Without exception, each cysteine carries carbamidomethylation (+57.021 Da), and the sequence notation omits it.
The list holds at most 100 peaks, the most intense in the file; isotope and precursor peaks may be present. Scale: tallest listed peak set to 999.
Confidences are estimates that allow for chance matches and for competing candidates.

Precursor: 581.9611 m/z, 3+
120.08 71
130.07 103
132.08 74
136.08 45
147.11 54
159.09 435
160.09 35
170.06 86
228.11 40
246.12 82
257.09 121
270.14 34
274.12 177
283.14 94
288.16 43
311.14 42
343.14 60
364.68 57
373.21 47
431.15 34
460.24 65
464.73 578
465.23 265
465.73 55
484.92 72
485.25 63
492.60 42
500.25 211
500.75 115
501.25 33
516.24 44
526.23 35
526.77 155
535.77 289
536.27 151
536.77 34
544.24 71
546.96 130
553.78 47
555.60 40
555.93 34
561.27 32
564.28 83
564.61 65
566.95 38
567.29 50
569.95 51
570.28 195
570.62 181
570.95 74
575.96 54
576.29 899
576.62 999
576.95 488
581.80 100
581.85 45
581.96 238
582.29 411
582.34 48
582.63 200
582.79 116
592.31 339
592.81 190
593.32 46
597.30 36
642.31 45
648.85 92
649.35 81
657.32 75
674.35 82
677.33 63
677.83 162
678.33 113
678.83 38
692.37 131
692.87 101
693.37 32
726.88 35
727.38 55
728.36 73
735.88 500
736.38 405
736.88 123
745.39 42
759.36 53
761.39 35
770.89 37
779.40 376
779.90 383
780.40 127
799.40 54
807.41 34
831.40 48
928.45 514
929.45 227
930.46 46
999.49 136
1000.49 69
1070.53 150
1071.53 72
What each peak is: {"147.11": "y1 +K", "373.21": "y3 +PE", "460.24": "y4 +S", "597.30": "y5 +H", "831.40": "y7 +SF", "928.45": "y8 +P", "464.73": "y8²⁺", "999.49": "y9 +A", "500.25": "y9²⁺", "1070.53": "y10 +A", "535.77": "y10²⁺", "592.31": "y11²⁺ +L", "648.85": "y12²⁺ +L", "692.37": "y13²⁺ +S", "735.88": "y14²⁺ +S", "779.40": "y15²⁺ +S", "274.12": "b2 +WS", "561.27": "b5 +SSL", "674.35": "b6 +L", "745.39": "b7 +A", "726.88": "y14-H2O²⁺", "343.14": "b3-H2O", "727.38": "b7-H2O", "677.33": "b13-H2O²⁺", "246.12": "a2", "575.96": "precursor-H2O³⁺", "576.29": "precursor-NH3³⁺", "581.96": "precursor³⁺", "270.14": "int SSL-H2O", "288.16": "int SSL", "120.08": "immonium F", "159.09": "immonium W", "160.09": "immonium W 13C", "465.23": "y8²⁺ 13C", "465.73": "y8²⁺ 13C2", "500.75": "y9²⁺ 13C", "501.25": "y9²⁺ 13C2", "536.27": "y10²⁺ 13C", "536.77": "y10²⁺ 13C2", "576.62": "precursor-NH3³⁺ 13C", "576.95": "precursor-NH3³⁺ 13C2", "582.29": "precursor³⁺ 13C", "582.63": "precursor³⁺ 13C2", "592.81": "y11²⁺ 13C", "593.32": "y11²⁺ 13C2", "649.35": "y12²⁺ 13C", "692.87": "y13²⁺ 13C", "693.37": "y13²⁺ 13C2", "736.38": "y14²⁺ 13C", "736.88": "y14²⁺ 13C2", "779.90": "y15²⁺ 13C", "780.40": "y15²⁺ 13C2", "929.45": "y8 13C", "930.46": "y8 13C2", "1000.49": "y9 13C", "1071.53": "y10 13C"}
Candidate: WSSSLLAAPSFHSPEK (99%)
Molecular formula: C80H118N20O24 | Theoretical neutral mass: 1742.8628 Da | Mass error: -0.8 ppm | Intensity explained: 77% | Observed mass: 1742.861 Da | Order not shown by the fragments: S10-F11, P14-E15

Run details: The fragments were produced by HCD. No biological sample was used; the peptides were synthesised.